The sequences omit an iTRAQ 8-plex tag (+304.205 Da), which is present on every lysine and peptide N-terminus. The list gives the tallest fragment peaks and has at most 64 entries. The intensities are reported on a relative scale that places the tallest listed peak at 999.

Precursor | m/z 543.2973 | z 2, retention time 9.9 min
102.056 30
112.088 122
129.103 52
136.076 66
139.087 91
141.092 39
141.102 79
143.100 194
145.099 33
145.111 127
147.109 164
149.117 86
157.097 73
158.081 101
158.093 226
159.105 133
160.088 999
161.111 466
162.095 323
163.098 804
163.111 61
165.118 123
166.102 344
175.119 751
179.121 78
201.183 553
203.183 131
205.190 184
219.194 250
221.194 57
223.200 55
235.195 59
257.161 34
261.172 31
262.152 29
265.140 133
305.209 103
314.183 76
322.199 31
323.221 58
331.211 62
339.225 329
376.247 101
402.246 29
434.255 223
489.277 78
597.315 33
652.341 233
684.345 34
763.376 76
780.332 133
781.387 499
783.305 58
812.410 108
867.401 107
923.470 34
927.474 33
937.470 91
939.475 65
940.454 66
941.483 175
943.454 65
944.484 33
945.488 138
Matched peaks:
175.119: y1+ +R
331.211: y3+ +GV
402.246: y4+ +A
489.277: y5+ +S
652.341: y6+ +Y
434.255: b1+ +E
597.315: b2+ +Y
684.345: b3+ +S
812.410: b5+ +AG
158.093: y1-NH3+
257.161: y2-NH3+
314.183: y3-NH3+
102.056: immonium E
112.088: immonium R-NH3
136.076: immonium Y
Matches:
1. EYSAGVR: 0.99
Mods: only the fixed ones
Error: -1.8 ppm
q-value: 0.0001
Species: Acanthochromis polyacanthus
Precursor neutral mass: 1084.580 Da
Residues the ladder does not order: none

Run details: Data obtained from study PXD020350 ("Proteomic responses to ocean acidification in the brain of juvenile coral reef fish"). Species sampled: Acanthochromis polyacanthus. Experimental condition: material: whole brain; time: juvenile, 5 weeks old; extract: protein, tryptic peptides, SCX fractionated; mixed channels: control and elevated CO2 (short-term, long-term, inter-generational) for sensitive and tolerant parental phenotypes. Digestion of the proteins employed trypsin. Which instrument? Q Exactive HF.